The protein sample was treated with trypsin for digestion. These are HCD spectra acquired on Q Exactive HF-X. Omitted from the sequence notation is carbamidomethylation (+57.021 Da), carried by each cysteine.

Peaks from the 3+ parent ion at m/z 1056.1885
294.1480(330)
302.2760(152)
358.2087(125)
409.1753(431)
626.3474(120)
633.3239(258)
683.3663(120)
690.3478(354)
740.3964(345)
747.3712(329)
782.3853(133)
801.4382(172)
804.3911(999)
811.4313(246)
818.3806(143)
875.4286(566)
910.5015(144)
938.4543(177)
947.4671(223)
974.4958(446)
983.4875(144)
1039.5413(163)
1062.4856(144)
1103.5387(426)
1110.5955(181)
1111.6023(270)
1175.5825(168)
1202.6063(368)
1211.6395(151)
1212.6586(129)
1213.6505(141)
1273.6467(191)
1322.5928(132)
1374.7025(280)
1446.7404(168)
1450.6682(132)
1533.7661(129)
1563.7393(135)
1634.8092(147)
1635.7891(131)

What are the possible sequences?
KFEEVGWADLM[Oxidation]QLASATAVEVAGGPAIDM[Oxidation]K
Confidence in the match: near certain

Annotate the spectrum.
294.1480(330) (y2)
302.2760(152) (none)
358.2087(125) (none)
409.1753(431) (y3)
626.3474(120) (y6-CH4SO)
633.3239(258) (b5)
683.3663(120) (none)
690.3478(354) (b6)
740.3964(345) (y8-CH4SO)
747.3712(329) (y7)
782.3853(133) (b13 2+)
801.4382(172) (none)
804.3911(999) (y8)
811.4313(246) (y9-CH4SO)
818.3806(143) (none)
875.4286(566) (y9)
910.5015(144) (y10-CH4SO)
938.4543(177) (b17-H2O 2+)
947.4671(223) (b8)
974.4958(446) (y10)
983.4875(144) (none)
1039.5413(163) (y11-CH4SO)
1062.4856(144) (b9)
1103.5387(426) (y11)
1110.5955(181) (none)
1111.6023(270) (none)
1175.5825(168) (b10)
1202.6063(368) (y12)
1211.6395(151) (none)
1212.6586(129) (none)
1213.6505(141) (none)
1273.6467(191) (y13)
1322.5928(132) (none)
1374.7025(280) (y14)
1446.7404(168) (none)
1450.6682(132) (b12)
1533.7661(129) (none)
1563.7393(135) (b13)
1634.8092(147) (none)
1635.7891(131) (none)

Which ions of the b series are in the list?
b5, b6, b8, b9, b10, b12 and b13.

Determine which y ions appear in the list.
y2, y3, y7, y8, y9, y10, y11, y12, y13 and y14.